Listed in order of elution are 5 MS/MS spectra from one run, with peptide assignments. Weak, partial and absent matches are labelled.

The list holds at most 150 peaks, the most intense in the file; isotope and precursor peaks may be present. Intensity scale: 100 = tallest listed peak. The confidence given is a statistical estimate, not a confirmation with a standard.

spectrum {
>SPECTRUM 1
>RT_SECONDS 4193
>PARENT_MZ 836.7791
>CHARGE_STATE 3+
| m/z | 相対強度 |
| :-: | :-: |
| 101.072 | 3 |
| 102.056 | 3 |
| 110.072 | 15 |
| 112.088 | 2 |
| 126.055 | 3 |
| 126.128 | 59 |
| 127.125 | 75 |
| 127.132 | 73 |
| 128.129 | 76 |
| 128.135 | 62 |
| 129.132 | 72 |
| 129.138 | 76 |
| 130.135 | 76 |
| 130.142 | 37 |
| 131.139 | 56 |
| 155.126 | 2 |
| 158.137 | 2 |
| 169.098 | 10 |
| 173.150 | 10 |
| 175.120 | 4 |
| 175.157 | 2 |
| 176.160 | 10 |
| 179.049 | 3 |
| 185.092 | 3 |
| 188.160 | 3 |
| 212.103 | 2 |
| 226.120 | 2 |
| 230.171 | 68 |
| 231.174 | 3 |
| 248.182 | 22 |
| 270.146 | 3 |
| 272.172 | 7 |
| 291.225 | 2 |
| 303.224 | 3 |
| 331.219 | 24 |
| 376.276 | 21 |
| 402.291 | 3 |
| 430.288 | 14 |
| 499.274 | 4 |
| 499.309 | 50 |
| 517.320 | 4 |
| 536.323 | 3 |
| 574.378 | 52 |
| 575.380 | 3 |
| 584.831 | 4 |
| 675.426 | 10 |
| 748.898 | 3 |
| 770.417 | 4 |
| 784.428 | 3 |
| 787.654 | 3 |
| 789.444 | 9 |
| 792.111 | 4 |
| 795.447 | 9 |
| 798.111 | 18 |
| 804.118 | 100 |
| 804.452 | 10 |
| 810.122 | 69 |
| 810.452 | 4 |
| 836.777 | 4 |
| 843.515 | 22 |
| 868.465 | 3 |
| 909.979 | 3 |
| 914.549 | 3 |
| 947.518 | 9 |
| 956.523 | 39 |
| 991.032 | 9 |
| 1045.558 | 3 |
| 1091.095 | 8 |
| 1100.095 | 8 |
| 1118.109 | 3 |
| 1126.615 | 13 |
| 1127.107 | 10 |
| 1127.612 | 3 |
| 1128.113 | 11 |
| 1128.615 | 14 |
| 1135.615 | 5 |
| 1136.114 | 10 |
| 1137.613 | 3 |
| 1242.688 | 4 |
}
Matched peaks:
112.088,R-NH3 immonium
126.128,reporter ion
127.125,reporter ion
127.132,reporter ion
128.129,reporter ion
128.135,reporter ion
129.132,reporter ion
129.138,reporter ion
130.135,reporter ion
130.142,reporter ion
131.139,reporter ion
169.098,internal AP
185.092,internal SP
230.171,whole tag
231.174,whole tag isotope
270.146,internal PAT
303.224,a1
331.219,b1
376.276,y1
402.291,a2
430.288,b2
499.309,b3-H2O
517.320,b3
574.378,y3
575.380,y3 isotope
584.831,b9-H3PO4++
675.426,y4
748.898,b13-H3PO4++
804.118,precursor-H3PO4+++
804.452,precursor-H3PO4+++ isotope
836.777,precursor+++
843.515,y6
868.465,b16-H3PO4++
914.549,y7
947.518,y17-H3PO4++
991.032,y18-H3PO4++
1242.688,y11
Best candidate: [+229.1629]-TVSPS[+79.9663]TIRDGPSSAPATPTK[+229.1629]
Chance of being right: 0.40
Not ruled out: [+229.1629]-TVS[+79.9663]PSTIRDGPSSAPATPTK[+229.1629] 0.30; [+229.1629]-TVSPST[+79.9663]IRDGPSSAPATPTK[+229.1629] 0.15; [+229.1629]-TVSPSTIRDGPSS[+79.9663]APATPTK[+229.1629] 0.05

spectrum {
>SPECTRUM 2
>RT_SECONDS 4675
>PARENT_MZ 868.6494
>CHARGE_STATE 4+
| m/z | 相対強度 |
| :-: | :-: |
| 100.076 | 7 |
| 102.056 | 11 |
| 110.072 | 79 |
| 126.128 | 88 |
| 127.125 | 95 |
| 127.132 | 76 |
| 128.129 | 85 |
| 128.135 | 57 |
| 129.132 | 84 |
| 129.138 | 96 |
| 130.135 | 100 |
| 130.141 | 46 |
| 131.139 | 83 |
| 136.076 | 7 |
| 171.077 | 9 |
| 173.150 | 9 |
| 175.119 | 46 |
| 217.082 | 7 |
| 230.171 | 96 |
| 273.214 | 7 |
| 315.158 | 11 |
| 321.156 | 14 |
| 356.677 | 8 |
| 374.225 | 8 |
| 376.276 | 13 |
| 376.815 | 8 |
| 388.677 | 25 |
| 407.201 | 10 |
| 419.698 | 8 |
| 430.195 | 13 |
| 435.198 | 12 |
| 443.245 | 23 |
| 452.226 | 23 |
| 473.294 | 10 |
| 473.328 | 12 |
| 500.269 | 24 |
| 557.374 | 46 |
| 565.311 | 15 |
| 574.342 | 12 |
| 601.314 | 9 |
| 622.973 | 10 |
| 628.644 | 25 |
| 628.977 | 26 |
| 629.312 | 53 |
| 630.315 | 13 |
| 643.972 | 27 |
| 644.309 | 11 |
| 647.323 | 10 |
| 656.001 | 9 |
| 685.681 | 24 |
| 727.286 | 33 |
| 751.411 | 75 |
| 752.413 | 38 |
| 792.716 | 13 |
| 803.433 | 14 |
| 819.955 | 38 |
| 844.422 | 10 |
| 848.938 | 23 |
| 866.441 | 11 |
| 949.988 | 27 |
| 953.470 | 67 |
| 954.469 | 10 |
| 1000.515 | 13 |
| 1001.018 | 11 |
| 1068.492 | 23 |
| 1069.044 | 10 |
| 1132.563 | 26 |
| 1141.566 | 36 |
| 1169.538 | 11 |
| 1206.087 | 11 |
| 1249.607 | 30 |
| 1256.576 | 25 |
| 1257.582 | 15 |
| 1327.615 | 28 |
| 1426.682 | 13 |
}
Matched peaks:
102.056,E immonium
110.072,H immonium
126.128,reporter ion
127.125,reporter ion
127.132,reporter ion
128.129,reporter ion
128.135,reporter ion
129.132,reporter ion
129.138,reporter ion
130.135,reporter ion
130.141,reporter ion
131.139,reporter ion
136.076,Y immonium
175.119,y1
217.082,internal SE
230.171,whole tag
321.156,y2-NH3
374.225,b2
435.198,y3-NH3
443.245,b3-H3PO4
452.226,y3
473.294,internal K[+229.1629]D
500.269,b4-H3PO4
565.311,y4
574.342,internal TK[+229.1629]D
629.312,b5-H3PO4
630.315,b5-H3PO4 isotope
727.286,b5
751.411,y6
752.413,y6 isotope
866.441,y7
949.988,y15++
953.470,y8
954.469,y8 isotope
1000.515,y16++
1001.018,y16++ isotope
1068.492,y9
1069.044,y17++
1132.563,y19-NH3++
1169.538,y10
1256.576,y11
1257.582,y11 isotope
1327.615,y12
1426.682,y13
Best candidate: [+229.1629]-SGS[+79.9663]GEM[+15.9949]TSEGSHTK[+229.1629]DVASTDSDSVLNYR
Chance of being right: 0.95
Mods: a TMT 6/10/11-plex tag on the N-terminus, phosphorylation on S3, oxidation on M6 and a TMT 6/10/11-plex tag on K14; Theoretical neutral mass: 3470.5550 Da; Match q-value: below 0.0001

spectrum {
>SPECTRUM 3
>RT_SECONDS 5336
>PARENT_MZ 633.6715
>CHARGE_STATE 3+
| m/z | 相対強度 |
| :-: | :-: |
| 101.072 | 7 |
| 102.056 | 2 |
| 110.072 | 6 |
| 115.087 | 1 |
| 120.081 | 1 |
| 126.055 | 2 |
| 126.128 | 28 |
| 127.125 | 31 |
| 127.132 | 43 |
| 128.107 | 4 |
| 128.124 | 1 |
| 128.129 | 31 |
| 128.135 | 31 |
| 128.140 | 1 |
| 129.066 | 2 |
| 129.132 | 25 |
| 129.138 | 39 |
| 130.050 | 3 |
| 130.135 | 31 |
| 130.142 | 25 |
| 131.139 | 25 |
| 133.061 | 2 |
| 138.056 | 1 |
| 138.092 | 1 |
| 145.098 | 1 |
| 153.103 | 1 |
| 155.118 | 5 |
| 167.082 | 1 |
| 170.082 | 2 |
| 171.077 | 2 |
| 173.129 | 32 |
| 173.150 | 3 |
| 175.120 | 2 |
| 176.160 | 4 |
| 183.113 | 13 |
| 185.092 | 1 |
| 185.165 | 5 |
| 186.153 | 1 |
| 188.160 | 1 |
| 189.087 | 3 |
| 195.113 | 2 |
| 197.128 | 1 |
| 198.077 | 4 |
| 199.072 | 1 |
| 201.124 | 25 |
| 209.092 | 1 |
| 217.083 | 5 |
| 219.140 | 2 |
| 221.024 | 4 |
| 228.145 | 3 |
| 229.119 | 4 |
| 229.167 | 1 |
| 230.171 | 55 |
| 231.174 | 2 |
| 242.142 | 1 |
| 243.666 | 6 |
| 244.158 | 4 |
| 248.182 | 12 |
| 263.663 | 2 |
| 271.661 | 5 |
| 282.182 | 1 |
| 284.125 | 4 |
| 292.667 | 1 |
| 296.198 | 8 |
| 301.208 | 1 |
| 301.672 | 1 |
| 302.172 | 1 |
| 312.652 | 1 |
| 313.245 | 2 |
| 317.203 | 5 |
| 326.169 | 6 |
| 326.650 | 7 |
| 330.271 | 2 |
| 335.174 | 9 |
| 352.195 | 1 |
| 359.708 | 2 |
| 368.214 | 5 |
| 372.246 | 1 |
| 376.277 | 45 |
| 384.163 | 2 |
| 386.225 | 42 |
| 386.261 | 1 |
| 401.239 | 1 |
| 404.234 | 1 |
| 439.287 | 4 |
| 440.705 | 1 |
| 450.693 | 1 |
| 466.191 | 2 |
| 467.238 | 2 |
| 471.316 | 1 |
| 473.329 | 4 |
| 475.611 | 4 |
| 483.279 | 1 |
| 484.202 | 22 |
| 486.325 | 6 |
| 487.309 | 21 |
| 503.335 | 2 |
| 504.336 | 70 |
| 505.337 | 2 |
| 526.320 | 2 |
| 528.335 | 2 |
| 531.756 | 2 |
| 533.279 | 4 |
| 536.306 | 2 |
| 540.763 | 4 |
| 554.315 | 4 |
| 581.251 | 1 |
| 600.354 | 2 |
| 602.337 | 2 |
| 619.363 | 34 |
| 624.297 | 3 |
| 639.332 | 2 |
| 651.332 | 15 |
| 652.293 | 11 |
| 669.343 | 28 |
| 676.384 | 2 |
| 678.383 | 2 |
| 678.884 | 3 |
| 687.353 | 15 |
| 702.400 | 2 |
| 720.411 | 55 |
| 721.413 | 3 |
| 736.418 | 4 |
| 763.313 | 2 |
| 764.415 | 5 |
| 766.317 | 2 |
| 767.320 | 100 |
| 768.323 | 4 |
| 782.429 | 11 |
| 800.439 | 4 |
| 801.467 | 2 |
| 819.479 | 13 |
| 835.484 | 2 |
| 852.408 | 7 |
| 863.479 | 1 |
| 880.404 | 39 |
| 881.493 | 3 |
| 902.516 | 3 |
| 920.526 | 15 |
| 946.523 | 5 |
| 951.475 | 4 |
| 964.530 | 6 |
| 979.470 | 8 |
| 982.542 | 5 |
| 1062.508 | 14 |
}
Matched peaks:
101.072,Q immonium
126.128,reporter ion
127.125,reporter ion
127.132,reporter ion
128.124,reporter ion
128.129,reporter ion
128.135,reporter ion
128.140,reporter ion
129.132,reporter ion
129.138,reporter ion
130.135,reporter ion
130.142,reporter ion
131.139,reporter ion
173.129,internal VT-CO
183.113,internal VT-H2O
189.087,internal TD-CO
199.072,internal TD-H2O
201.124,internal VT
217.083,internal TD
229.119,internal DL
230.171,whole tag
231.174,whole tag isotope
244.158,y2-NH3++
284.125,internal PAD
301.672,y3-NH3++
302.172,internal TVT
317.203,b1
352.195,y4-NH3++
376.277,y1
386.225,b2-H3PO4
401.239,y5-H2O++
466.191,b2-H2O
483.279,b3-H3PO4
484.202,b2
486.325,y2-H2O
487.309,y2-NH3
504.336,y2
505.337,y2 isotope
554.315,b4-H3PO4
581.251,b3
602.337,y3-NH3
619.363,y3
624.297,a4
652.293,b4
669.343,b5-H3PO4
702.400,y4-H2O
720.411,y4
721.413,y4 isotope
767.320,b5
768.323,b5 isotope
782.429,b6-H3PO4
801.467,y5-H2O
819.479,y5
852.408,a6
880.404,b6
881.493,b7-H3PO4
902.516,y6-H2O
920.526,y6
951.475,a7
979.470,b7
982.542,b8-H3PO4
1062.508,b8-H2O
Best candidate: [+229.1629]-SS[+79.9663]PADLVTVTDQK[+229.1629]
Chance of being right: 0.98
Mods: a TMT 6/10/11-plex tag on the N-terminus, phosphorylation on S2 and a TMT 6/10/11-plex tag on K13; Theoretical neutral mass: 1897.9804 Da; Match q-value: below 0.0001

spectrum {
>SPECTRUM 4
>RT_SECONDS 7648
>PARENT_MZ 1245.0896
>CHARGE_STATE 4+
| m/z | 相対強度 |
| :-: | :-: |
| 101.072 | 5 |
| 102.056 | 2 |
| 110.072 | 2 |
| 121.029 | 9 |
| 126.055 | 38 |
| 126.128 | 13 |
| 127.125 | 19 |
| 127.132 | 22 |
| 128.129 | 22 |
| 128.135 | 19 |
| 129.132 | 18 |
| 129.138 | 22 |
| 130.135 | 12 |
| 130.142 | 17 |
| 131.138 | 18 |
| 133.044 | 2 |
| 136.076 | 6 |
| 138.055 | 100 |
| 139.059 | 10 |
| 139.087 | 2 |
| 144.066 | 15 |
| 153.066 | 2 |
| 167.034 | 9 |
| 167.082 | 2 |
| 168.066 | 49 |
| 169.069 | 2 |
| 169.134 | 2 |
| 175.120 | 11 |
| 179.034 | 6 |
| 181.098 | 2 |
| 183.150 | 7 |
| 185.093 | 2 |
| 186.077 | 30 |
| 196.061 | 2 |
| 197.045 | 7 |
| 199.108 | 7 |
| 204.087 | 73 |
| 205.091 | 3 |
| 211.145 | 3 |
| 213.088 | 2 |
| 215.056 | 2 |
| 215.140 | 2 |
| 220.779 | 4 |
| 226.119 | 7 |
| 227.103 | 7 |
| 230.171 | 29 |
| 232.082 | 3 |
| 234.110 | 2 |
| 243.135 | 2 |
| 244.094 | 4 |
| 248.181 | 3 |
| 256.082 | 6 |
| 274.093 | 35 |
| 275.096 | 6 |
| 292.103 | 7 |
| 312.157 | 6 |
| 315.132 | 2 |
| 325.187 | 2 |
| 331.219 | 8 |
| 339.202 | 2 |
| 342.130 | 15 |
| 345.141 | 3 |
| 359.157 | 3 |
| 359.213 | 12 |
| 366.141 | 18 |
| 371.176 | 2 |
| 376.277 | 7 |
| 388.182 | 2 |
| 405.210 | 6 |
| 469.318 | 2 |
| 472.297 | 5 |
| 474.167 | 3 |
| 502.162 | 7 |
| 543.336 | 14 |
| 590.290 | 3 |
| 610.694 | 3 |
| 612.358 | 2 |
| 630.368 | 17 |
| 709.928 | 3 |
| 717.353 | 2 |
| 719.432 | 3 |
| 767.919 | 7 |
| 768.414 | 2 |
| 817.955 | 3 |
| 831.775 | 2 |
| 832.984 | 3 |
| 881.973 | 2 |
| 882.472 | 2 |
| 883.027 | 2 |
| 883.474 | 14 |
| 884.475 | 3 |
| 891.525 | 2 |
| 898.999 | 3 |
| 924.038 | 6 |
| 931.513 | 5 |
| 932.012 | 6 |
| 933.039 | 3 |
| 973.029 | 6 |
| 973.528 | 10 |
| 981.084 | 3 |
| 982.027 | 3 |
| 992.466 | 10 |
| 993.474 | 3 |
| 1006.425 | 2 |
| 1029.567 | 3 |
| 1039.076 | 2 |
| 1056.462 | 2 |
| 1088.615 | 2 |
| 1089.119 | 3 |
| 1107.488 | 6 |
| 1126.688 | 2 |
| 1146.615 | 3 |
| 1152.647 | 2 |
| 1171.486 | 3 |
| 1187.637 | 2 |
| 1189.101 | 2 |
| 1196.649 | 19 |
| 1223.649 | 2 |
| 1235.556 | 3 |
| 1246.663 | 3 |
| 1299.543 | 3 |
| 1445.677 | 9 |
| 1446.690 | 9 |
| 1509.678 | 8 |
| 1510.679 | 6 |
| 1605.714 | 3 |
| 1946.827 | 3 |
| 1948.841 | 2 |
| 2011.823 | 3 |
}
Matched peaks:
101.072,Q immonium
102.056,E immonium
126.128,reporter ion
127.125,reporter ion
127.132,reporter ion
128.129,reporter ion
128.135,reporter ion
129.132,reporter ion
129.138,reporter ion
130.135,reporter ion
130.142,reporter ion
131.138,reporter ion
133.044,C(cam) immonium
175.120,y1
230.171,whole tag
331.219,a1
359.213,b1
388.182,y3-NH3
405.210,y3
472.297,b2
543.336,b3
612.358,b4-H2O
630.368,b4
717.353,y6-CH4SO
767.919,b10++
768.414,b10++ isotope
832.984,b12-H3PO4++
881.973,b12++
882.472,b12++ isotope
883.474,b7-H3PO4
884.475,b7-H3PO4 isotope
931.513,b13++
932.012,b13++ isotope
933.039,b14-H3PO4++
973.029,b14-H2O++
973.528,b14-NH3++
982.027,b14++
992.466,y9-CH4SO
993.474,y9-CH4SO isotope
1029.567,b15-H2O++
1056.462,y9
1107.488,y10-CH4SO
1146.615,b17++
1171.486,y10
1235.556,y11-CH4SO
1299.543,y11
1509.678,y13
1510.679,y13 isotope
1605.714,y14-CH4SO
Best candidate: [+229.1629]-EIASPSS[+79.9663]PVK[+229.1629]VEVTITDQALESM[+15.9949]PEDC[+57.0215]PIQDSSTTM[+15.9949]QTER
Chance of being right: 0.70
Not ruled out: [+229.1629]-EIASPS[+79.9663]SPVK[+229.1629]VEVTITDQALESM[+15.9949]PEDC[+57.0215]PIQDSSTTM[+15.9949]QTER 0.20

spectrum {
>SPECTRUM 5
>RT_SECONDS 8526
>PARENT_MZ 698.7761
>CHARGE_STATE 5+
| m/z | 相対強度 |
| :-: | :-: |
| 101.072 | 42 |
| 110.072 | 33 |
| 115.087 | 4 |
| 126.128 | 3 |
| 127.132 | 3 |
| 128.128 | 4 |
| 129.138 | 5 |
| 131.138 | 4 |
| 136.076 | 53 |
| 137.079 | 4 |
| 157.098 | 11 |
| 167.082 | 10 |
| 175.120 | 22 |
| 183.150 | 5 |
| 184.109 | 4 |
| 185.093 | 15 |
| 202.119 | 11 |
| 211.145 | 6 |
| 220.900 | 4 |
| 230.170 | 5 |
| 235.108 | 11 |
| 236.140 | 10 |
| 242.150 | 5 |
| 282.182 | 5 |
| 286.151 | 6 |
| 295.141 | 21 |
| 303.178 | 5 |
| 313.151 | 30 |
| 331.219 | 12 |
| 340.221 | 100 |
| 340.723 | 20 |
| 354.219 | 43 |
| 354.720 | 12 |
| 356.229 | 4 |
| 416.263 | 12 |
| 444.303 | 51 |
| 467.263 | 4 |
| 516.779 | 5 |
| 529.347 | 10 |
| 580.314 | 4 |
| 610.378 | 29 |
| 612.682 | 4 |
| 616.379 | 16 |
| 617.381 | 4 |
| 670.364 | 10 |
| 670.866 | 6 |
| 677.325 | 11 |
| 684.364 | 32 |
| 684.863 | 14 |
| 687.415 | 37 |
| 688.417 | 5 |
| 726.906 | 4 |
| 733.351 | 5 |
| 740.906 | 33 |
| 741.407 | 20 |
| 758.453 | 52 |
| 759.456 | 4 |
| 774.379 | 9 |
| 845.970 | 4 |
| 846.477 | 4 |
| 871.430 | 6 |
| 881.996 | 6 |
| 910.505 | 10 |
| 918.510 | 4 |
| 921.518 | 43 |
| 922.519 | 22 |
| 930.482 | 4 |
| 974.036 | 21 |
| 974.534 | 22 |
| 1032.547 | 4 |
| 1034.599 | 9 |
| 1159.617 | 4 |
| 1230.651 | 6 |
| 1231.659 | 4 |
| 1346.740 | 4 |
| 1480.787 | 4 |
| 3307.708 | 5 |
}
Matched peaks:
101.072,Q immonium
110.072,H immonium
126.128,reporter ion
127.132,reporter ion
128.128,reporter ion
129.138,reporter ion
131.138,reporter ion
136.076,Y immonium
137.079,Y immonium isotope
157.098,internal PS-CO
167.082,internal PS-H2O
175.120,y1
183.150,internal LP-CO
185.093,internal PS
211.145,internal LP
230.170,whole tag
235.108,internal YA
242.150,internal QL
282.182,internal PLA
286.151,y2-NH3
295.141,internal PSQ-H2O
303.178,y2
313.151,internal PSQ
331.219,b1
416.263,y3
444.303,b2
467.263,internal PLAGQ
529.347,y4
610.378,b4-H3PO4
616.379,y5
617.381,y5 isotope
677.325,internal PEEAHL
684.364,b11-H3PO4++
684.863,b11-H3PO4++ isotope
687.415,y6
688.417,y6 isotope
733.351,b11++
740.906,b12-H3PO4++
741.407,b12-H3PO4++ isotope
758.453,y7
759.456,y7 isotope
845.970,b14-H3PO4++
846.477,b14-H3PO4++ isotope
921.518,y8
922.519,y8 isotope
930.482,b15++
974.036,b17-H3PO4++
974.534,b17-H3PO4++ isotope
1034.599,y9
1159.617,b9-H3PO4
1230.651,b10-H3PO4
1231.659,b10-H3PO4 isotope
1346.740,y12
Best candidate: [+229.1629]-TLPS[+79.9663]PPPEEAHLPLAGQVPSQLYAASLLQR
Chance of being right: 0.99
Mods: a TMT 6/10/11-plex tag on the N-terminus and phosphorylation on S4; Theoretical neutral mass: 3488.8272 Da; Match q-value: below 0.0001

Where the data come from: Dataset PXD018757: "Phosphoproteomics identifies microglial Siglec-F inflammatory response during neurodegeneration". Species: Mus musculus. Conditions of this sample: method: TMT labelled, phosphopeptide enrichment, LC-MS/MS. Digestion enzyme: trypsin. The technique used to fragment the peptides was HCD.